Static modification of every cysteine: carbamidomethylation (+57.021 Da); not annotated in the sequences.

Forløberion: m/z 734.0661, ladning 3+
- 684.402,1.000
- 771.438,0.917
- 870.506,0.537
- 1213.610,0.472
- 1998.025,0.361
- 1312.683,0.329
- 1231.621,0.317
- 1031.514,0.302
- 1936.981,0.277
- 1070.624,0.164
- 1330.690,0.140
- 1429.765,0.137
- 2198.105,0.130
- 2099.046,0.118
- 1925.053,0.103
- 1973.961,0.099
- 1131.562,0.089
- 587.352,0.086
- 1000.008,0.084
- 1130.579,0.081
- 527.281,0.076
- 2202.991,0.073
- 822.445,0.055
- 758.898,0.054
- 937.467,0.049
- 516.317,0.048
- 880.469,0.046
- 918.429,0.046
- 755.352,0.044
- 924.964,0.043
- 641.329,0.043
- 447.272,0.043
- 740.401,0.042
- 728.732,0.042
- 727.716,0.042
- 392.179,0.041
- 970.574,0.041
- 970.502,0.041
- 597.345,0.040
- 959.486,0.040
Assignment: YIDPEKGDIVTVVSPALLDR
Certainty: 0.99
Formula: C99H162N24O32; Monoisotopic mass: 2199.1787 Da; Mass error: -1.0 ppm; Bond coverage: 10 of 19; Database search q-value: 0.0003; Protein: Cadherin-13 (CDH13, P55290); Taxon: Homo sapiens; Residues the ladder does not order: Y1-D3, P4-D8, L17-R20
Assignments: 684.40 -> y6; 771.44 -> y7; 870.51 -> y8; 1213.61 -> b11-H2O; 1312.68 -> b12-H2O; 1231.62 -> b11; 1031.51 -> b9; 1070.62 -> y10; 1330.69 -> b12; 1429.77 -> b13; 587.35 -> y5; 1130.58 -> b10; 758.90 -> b14++; 516.32 -> y4; 918.43 -> b8; 392.18 -> b3

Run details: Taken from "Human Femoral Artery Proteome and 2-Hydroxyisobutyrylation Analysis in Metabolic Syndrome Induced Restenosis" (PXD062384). Sample source (organism): Homo sapiens. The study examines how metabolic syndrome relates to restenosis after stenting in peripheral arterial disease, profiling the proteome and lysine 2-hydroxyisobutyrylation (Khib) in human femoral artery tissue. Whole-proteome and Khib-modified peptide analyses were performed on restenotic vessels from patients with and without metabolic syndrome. The protease used was trypsin. Mass spectrometer: timsTOF Pro. Where isotope peaks gave a fragment's charge, it was converted to its singly charged m/z.